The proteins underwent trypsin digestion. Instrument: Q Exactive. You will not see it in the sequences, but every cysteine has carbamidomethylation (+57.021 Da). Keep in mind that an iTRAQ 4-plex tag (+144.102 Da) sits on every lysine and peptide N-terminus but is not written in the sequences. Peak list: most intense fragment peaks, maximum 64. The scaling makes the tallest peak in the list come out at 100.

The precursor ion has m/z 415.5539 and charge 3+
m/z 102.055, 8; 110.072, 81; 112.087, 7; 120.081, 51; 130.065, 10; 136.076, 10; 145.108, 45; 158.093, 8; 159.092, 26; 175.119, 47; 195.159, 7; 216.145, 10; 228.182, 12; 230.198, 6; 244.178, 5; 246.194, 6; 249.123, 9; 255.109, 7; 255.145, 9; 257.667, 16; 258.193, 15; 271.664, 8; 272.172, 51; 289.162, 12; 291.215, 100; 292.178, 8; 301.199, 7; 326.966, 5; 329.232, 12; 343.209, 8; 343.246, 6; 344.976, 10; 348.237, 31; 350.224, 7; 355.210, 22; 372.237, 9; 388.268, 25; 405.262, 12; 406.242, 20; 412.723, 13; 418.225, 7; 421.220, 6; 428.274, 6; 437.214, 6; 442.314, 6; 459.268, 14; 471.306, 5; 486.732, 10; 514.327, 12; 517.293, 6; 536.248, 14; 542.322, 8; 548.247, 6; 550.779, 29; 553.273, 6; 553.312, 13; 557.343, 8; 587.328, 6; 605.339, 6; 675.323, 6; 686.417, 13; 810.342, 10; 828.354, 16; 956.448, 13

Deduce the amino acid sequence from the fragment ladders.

Charge 3+ and m/z 415.5539 put the neutral mass of the precursor at 1243.640 Da.

y series read C-terminus first; origin at water plus a proton (19.018):
y1 291.215: +272.197 = K(+144.10)
y2 406.242: +115.027 = D
y3 553.312: +147.070 = F
Whole peptide (MH+) minus the last y ion: 691.34 = a gap, left open

The b ions, taken from the N-terminus, build up from a proton (1.007):
b1 292.178: +291.171 = F with the terminal +144.10
b2 421.220: +129.042 = E
b3 536.248: +115.028 = D

From b 536.248, y 553.312 and the neutral mass: 156.09 = R

Match = FEDRFDK, mass (calc.) = 1243.644 Da.

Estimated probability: 0.99
Interpreted peaks: 291.215 = y1; 120.081 = Imm-F; 145.108 = intact tag; 355.210 = y4(2+); 406.242 = y2; 536.248 = b3; 412.723 = y5(2+); 553.312 = y3; 292.178 = b1; 102.055 = Imm-E; 112.087 = Imm-R-NH3; 421.220 = b2; 548.247 = int EDRF; 675.323 = b4-NH3